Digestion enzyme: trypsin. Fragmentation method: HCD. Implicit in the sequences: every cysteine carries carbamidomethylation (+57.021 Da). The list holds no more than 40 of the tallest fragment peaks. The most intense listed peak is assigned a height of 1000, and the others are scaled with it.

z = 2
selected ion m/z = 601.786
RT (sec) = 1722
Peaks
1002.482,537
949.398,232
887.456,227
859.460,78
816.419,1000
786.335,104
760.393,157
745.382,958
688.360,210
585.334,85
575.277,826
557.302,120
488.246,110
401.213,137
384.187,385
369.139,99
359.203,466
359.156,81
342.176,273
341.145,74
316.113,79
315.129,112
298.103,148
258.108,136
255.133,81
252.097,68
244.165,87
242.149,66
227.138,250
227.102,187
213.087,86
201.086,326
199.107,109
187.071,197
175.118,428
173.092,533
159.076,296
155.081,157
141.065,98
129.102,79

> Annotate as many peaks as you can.
y1 175.118, y3 359.203, y4 488.246, y5 575.277, y6 688.360, y7 745.382, y8 816.419, y9 887.456, y10 1002.482, b2 201.086, b3 316.113, y3-NH3 342.176, b3-H2O 298.103, b4-H2O 369.139, a2 173.092, internal-N(+0.98)A-CO 159.076, internal-N(+0.98)A 187.071, internal-EP-CO 199.107, internal-EP 227.102, internal-AGI 242.149, internal-N(+0.98)AA 258.108, internal-N(+0.98)AAG 315.129

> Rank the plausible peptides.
{"AEN(+0.98)AAGISEPSR": 0.99}

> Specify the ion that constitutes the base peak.
The annotation at m/z 816.419 is y8, which stands for the last 8 residues (AGISEPSR), charge 1+.

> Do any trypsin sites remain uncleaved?
Count: 0.